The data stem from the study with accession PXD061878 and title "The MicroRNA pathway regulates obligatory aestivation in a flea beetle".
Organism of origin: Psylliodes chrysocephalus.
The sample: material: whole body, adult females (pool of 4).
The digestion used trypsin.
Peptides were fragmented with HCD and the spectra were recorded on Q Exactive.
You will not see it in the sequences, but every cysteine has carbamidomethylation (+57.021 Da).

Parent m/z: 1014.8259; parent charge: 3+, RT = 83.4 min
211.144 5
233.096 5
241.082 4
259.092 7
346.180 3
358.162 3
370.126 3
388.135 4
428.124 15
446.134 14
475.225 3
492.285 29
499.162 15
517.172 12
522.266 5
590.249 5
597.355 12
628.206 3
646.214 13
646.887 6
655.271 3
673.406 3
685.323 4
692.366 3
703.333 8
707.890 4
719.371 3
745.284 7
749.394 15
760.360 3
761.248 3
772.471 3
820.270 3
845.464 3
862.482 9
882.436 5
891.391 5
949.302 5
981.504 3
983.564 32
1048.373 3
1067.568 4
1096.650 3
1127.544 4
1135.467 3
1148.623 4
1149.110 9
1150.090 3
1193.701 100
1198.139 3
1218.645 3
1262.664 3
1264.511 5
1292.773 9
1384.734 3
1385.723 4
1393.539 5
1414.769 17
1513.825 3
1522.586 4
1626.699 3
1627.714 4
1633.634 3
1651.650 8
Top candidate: TMLEDLGMDEEEEEVVPLPNVNSAILR, almost certain, 99%
Modifications: none
Molecular formula: C129H212N32O48S2
Theoretical neutral mass: 3041.4573 Da
Share of listed intensity explained: 57%
Bonds covered: 18 of 26
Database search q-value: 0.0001
Source protein: S-phase kinase-associated protein 1 (PSYICH_LOCUS627, A0A9P0CGC4)
Taxon: Psylliodes chrysocephalus
Observed mass: 3041.456 Da
Annotated peaks: 211.144 = int. PL, 233.096 = b2, 241.082 = int. EE-H2O, 259.092 = int. EE, 346.180 = b3, 358.162 = int. LED, 370.126 = int. EEE-H2O, 388.135 = int. EEE, 475.225 = b4, 492.285 = y9++, 590.249 = b5, 597.355 = y11++, 646.887 = y12++, 673.406 = y6, 685.323 = b6-H2O, 703.333 = b6, 760.360 = b7, 772.471 = y7, 891.391 = b8, 983.564 = y9, 1096.650 = y10, 1135.467 = b10, 1193.701 = y11, 1264.511 = b11, 1292.773 = y12, 1393.539 = b12, 1522.586 = b13, 1633.634 = b14-H2O, 1651.650 = b14